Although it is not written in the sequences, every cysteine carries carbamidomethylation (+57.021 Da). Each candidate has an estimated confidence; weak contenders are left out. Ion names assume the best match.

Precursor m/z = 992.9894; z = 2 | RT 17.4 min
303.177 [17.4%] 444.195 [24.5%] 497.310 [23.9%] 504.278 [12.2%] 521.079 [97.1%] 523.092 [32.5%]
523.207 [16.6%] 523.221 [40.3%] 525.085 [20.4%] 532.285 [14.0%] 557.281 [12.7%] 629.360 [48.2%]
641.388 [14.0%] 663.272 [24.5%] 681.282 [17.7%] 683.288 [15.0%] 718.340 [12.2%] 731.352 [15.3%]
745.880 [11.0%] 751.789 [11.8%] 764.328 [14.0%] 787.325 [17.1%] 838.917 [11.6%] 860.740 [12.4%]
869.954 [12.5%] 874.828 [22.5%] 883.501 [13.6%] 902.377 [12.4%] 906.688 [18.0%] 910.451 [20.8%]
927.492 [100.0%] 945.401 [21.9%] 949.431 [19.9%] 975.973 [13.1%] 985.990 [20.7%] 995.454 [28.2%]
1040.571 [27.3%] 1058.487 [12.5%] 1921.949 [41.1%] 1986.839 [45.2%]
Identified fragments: y2+ (303.177), b4+ (523.221), b6-H2O+ (663.272), b6+ (681.282), b7-CH4SO+ (718.340), b7-H2O+ (764.328), y17-H2O++ (910.451), y9+ (927.492), b8+ (945.401), y10+ (1040.571), b9+ (1058.487)
Putative peptide: FLM[+15.9949]DGTTYLPSNGGIVQR (0.90)
PTMs: oxidation on M3; Calculated mass: 1983.9724 Da; Precursor error: -4.1 ppm; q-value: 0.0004; Order not fixed by the main ion series: F1-D4, G5-T6, T7-Y8, P10-V16, Q17-R18

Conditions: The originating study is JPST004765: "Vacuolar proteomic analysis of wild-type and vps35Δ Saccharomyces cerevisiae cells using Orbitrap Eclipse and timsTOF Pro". Species: Saccharomyces cerevisiae. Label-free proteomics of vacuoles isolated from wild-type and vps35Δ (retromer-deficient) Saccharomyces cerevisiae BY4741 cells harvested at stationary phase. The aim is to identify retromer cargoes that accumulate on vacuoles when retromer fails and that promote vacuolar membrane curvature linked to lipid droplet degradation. Sample conditions: strain: BY4741; material: isolated vacuoles; genotype: wild type; time: stationary phase. Protein cleavage by trypsin.